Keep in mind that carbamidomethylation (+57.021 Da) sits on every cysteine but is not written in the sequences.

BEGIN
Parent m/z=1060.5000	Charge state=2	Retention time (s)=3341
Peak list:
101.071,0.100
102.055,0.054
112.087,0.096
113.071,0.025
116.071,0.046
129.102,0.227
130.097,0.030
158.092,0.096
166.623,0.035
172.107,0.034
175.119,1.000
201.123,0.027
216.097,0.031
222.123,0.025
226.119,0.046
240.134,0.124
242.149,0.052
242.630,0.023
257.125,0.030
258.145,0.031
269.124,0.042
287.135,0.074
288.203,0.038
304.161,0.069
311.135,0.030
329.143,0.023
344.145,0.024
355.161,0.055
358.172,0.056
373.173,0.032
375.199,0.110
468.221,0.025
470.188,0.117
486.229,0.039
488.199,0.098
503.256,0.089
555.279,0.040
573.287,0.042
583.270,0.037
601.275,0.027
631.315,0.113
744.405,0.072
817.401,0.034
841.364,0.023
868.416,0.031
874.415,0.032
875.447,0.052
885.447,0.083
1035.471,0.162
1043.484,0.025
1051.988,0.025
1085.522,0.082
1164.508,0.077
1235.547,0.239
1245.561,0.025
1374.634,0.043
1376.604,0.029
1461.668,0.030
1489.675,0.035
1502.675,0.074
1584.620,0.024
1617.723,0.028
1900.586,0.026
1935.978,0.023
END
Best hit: EKDDIQRAECMLQQAER (0.99)
Modified residues: only the fixed ones; Formula: C84H142N28O32S2; Calculated monoisotopic mass: 2118.9786 Da; Mass error: +3.2 ppm; Backbone bonds with an ion: 14 of 16; Protein: Plastin-2 (LCP1, P13796); Measured neutral mass: 2118.985 Da
Peak identities:
* 175.119 = y1 +R
* 304.161 = y2 +E
* 375.199 = y3 +A
* 503.256 = y4 +Q
* 631.315 = y5 +Q
* 744.405 = y6 +L
* 875.447 = y7 +M
* 1035.471 = y8 +C
* 1164.508 = y9 +E
* 1235.547 = y10 +A
* 874.415 = y14^2+
* 258.145 = b2 +EK
* 373.173 = b3 +D
* 488.199 = b4 +D
* 601.275 = b5 +I
* 885.447 = b7 +QR
* 1085.522 = b9 +AE
* 1245.561 = b10 +C
* 1376.604 = b11 +M
* 1489.675 = b12 +L
* 1617.723 = b13 +Q
* 158.092 = y1-NH3
* 287.135 = y2-NH3
* 358.172 = y3-NH3
* 486.229 = y4-NH3
* 1374.634 = y11-NH3
* 1502.675 = y12-NH3
* 240.134 = b2-H2O
* 355.161 = b3-H2O
* 470.188 = b4-H2O
* 583.270 = b5-H2O
* 868.416 = b7-NH3
* 102.055 = a1
* 573.287 = a5
* 1051.988 = precursor-NH3^2+
* 242.149 = int IQ
* 257.125 = int QQ
* 311.135 = int QAE-H2O
* 329.143 = int QAE
* 344.145 = int DDI
* 101.071 = imm Q
* 112.087 = imm R-NH3

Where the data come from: The sample comes from Homo sapiens. Sample conditions: clinical group: histologically normal; time: adult; material: CD8+ T cells; extract: basic reversed-phase peptide fractionation; method: basic reversed-phase fractionation, LTQ Orbitrap Velos; fraction: 03. Digestion enzyme: trypsin. The technique used to fragment the peptides was HCD.